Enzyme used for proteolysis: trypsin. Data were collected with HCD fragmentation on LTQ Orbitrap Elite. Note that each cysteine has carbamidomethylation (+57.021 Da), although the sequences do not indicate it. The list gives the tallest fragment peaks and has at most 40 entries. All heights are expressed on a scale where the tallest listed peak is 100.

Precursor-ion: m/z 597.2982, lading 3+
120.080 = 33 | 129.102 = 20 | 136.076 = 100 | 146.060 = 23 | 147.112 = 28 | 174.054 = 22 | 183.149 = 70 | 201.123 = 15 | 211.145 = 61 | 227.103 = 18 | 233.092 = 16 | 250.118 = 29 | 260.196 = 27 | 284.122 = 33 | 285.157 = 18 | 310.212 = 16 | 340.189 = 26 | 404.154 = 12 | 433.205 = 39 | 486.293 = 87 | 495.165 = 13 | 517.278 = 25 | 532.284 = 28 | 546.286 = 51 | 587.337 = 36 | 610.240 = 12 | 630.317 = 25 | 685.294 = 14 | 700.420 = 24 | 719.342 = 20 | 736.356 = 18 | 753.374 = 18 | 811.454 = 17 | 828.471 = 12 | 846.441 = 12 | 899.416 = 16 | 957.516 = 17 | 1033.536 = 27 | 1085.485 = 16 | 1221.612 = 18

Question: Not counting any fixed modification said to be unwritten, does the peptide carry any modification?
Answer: No, nothing to report.

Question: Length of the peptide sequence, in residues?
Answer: The peptide has 16 residues.

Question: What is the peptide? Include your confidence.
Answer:
  IGNMGQTMEQLTPELK (very strong)

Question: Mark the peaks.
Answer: 486.293 y4+; 587.337 y5+; 147.112 y1+; 260.196 y2+; 700.420 y6+; 129.102 y1-H2O+; 753.374 y13++; 285.157 b3+; 957.516 y8+; 811.454 y7-NH3+; 685.294 b7-NH3+; 828.471 y7+